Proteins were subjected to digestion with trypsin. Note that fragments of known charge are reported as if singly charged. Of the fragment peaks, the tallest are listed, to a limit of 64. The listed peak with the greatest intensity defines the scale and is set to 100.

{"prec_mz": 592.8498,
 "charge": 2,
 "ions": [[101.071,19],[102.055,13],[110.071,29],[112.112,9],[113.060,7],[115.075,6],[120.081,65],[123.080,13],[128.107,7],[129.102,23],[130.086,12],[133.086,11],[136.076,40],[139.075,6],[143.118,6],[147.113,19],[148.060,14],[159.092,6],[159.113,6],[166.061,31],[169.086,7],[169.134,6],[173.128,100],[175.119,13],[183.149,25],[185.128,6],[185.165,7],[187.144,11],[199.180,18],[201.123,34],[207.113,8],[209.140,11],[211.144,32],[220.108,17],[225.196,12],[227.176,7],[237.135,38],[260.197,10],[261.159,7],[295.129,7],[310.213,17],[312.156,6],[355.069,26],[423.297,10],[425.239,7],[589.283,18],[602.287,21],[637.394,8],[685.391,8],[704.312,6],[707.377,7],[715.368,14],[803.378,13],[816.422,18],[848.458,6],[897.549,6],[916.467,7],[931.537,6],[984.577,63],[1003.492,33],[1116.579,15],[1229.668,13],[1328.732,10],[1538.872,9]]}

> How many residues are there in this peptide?
Peptide length = 10 residues.

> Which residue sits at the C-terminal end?
It is lysine (K).

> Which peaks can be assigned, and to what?
- a2, 173.128
- F immonium, 120.081
- y8, 984.577
- Y immonium, 136.076
- b2, 201.123
- y1-H2O, 129.102
- y1, 147.113
- y1-NH3, 130.086
- y2, 260.197
- y5, 637.394
- y7, 897.549

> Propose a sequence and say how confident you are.
TVSFLTYLLK
Probability: 99%

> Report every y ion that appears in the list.
y1, y2, y5, y7 and y8.

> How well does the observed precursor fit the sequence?
Using the theoretical m/z of 592.8499, one obtains an error of -0.2 ppm.